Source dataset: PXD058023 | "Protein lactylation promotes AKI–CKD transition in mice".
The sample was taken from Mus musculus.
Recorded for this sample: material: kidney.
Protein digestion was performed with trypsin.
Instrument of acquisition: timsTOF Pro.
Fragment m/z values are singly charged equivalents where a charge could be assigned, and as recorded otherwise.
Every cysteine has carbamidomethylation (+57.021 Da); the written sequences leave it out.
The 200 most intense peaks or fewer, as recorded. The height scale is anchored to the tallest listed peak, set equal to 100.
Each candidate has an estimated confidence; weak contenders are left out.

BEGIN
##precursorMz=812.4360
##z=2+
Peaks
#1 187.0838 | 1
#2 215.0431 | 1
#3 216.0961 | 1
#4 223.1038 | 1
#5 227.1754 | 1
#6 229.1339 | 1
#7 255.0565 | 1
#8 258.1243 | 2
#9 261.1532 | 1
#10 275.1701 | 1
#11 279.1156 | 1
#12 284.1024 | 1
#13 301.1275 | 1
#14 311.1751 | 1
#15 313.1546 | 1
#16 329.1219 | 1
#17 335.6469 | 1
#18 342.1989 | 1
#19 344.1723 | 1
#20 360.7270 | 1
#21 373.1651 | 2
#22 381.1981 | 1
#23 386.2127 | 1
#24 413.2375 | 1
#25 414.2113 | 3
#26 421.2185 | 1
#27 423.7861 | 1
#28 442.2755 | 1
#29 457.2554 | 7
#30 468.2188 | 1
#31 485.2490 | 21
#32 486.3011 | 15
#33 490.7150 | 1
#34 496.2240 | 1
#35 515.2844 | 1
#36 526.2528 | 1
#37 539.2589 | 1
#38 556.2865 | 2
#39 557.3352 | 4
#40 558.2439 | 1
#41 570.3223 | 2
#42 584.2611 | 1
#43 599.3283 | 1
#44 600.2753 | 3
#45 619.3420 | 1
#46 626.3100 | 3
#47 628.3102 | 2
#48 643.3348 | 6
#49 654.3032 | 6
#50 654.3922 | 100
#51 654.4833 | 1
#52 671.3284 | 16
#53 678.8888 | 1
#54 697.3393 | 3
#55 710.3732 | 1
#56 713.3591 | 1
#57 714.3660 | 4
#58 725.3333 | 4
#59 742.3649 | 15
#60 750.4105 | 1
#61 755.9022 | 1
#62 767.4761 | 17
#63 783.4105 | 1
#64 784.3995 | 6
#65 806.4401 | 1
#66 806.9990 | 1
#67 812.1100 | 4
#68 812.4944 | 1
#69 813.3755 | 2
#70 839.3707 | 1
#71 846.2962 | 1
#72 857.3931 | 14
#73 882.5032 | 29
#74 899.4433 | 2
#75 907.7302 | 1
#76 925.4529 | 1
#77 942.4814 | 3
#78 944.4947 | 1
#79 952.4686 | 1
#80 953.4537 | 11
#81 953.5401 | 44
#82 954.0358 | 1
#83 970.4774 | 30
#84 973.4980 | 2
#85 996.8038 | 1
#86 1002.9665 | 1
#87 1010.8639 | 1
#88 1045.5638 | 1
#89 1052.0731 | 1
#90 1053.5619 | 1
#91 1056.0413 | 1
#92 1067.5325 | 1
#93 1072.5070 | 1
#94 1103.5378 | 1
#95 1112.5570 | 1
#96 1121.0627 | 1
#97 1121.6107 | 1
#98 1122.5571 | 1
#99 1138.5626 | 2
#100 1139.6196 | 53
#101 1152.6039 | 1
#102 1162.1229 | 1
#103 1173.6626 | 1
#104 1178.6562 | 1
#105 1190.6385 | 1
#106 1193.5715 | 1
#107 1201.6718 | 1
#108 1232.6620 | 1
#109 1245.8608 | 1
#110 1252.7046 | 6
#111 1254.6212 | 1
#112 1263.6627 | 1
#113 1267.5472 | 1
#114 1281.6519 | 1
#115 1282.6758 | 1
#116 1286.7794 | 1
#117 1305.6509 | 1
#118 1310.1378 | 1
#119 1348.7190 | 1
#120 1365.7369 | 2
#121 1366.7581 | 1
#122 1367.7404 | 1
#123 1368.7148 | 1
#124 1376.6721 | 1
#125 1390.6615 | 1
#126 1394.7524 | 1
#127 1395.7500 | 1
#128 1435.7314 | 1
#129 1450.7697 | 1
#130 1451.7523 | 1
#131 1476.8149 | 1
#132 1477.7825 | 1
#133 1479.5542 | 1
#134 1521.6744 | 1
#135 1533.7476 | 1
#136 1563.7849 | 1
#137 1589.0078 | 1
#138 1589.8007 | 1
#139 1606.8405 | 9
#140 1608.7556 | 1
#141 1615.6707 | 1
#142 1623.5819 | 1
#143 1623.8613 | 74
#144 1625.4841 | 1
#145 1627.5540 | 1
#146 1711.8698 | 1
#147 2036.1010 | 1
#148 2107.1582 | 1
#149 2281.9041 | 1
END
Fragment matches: 258.12: b2; 301.13: internal WN; 344.17: a3; 414.21: internal WNI; 457.26: a4; 468.22: b4-NH3; 485.25: b4; 486.30: y3; 557.34: y4; 643.33: a5; 654.30: b5-NH3; 654.39: y5; 671.33: b5; 714.37: a6; 725.33: b6-NH3; 742.36: b6; 767.48: y6; 857.39: b7; 882.50: y7; 942.48: a8; 952.47: b8-H2O; 953.45: b8-NH3; 953.54: y8; 970.48: b8; 1067.53: b9; 1121.61: y9-H2O; 1138.56: b10; 1139.62: y9; 1252.70: y10; 1366.76: y11; 1623.86: prec
Candidate sequences:
* AWNIWADIPAPK[hydroxyisobutyryl]R	90%
Elemental formula: C77H114N20O19; Calculated mass: 1622.8569 Da; Explained intensity: 82%; Cleavages seen: 9 of 12; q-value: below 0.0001; Source protein: Alpha-aminoadipic semialdehyde dehydrogenase (Aldh7a1, Q9DBF1); Protein's organism: Mus musculus; Observed mass: 1622.857 Da